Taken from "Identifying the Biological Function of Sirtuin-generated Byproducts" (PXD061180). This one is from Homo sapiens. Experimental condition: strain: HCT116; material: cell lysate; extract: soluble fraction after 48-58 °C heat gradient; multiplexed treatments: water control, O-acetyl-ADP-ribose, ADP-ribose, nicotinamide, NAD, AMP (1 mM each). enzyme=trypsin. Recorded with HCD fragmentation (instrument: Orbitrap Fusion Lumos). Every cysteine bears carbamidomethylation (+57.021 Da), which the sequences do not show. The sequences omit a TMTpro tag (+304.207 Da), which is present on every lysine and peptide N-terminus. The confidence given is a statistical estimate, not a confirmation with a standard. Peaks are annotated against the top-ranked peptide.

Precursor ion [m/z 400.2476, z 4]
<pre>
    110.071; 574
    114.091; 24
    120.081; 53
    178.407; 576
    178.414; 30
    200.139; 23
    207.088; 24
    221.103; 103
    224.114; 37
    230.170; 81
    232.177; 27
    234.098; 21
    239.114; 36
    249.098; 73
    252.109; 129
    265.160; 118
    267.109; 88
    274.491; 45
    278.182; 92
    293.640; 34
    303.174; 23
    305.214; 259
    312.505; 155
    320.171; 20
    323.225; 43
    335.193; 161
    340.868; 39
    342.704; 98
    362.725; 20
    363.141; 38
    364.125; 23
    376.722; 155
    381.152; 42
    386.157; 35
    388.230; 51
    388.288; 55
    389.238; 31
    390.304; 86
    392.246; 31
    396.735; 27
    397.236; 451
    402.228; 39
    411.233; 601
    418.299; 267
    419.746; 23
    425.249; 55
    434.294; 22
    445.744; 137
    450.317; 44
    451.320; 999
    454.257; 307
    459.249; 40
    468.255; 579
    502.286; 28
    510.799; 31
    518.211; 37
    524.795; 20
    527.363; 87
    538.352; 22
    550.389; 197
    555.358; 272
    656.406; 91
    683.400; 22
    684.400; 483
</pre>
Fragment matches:
451.320: y1+
550.389: y2+
418.299: b1+
555.358: b2+
278.182: b2++
684.400: b3+
342.704: b3++
411.233: b4++
274.491: b4+++
468.255: b5++
312.505: b5+++
524.795: b6++
434.294: y1-NH3+
402.228: b4-H2O++
459.249: b5-H2O++
390.304: a1+
527.363: a2+
656.406: a3+
224.114: int(HN-CO)
239.114: int(HE-CO)
249.098: int(HE-H2O)
252.109: int(HN)
267.109: int(HE)
363.141: int(EHN-H2O)
381.152: int(EHN)
518.211: int(HEHN)
110.071: Imm-H
305.214: intact tag
ID: LHEHNLVK
Est. probability: 0.99
Formula: C60[13C]14H122N16[15N]4O18
Explained intensity: 65%
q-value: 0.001
Termini: one end was not made by the enzyme